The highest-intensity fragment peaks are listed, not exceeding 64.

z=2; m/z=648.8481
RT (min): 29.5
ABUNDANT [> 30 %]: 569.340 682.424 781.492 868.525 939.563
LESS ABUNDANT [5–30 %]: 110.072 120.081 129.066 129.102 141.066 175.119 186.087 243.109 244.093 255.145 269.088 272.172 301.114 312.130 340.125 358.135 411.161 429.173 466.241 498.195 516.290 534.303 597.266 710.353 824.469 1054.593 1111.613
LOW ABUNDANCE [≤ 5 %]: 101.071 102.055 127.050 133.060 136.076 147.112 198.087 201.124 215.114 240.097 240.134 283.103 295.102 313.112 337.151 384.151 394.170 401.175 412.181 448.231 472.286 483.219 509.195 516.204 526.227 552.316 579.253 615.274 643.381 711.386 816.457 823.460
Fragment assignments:
175.12: y1
272.17: y2
472.29: y4
569.34: y5
682.42: y6
781.49: y7
868.53: y8
939.56: y9
1054.59: y10
1111.61: y11
186.09: b3
243.11: b4
358.14: b5
429.17: b6
516.20: b7
615.27: b8
255.15: y2-NH3
552.32: y5-NH3
340.13: b5-H2O
411.16: b6-H2O
498.20: b7-H2O
597.27: b8-H2O
710.35: b9-H2O
215.11: a4
401.18: a6
101.07: int GA-CO
129.07: int GA
201.12: int SL
244.09: int AGD
301.11: int GAGD
Possible peptides:
1. GGAGDASVLPSLPR | very high
Calculated monoisotopic mass: 1295.6834 Da
Precursor mass error: -1.3 ppm
Explained intensity: 73%
Cleavages seen: 10 of 13
Neutral mass: 1295.682 Da
Order not fixed by the main ion series: G1-A3, S11-L12

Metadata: The biological source of the sample is Homo sapiens. Frag. method: HCD.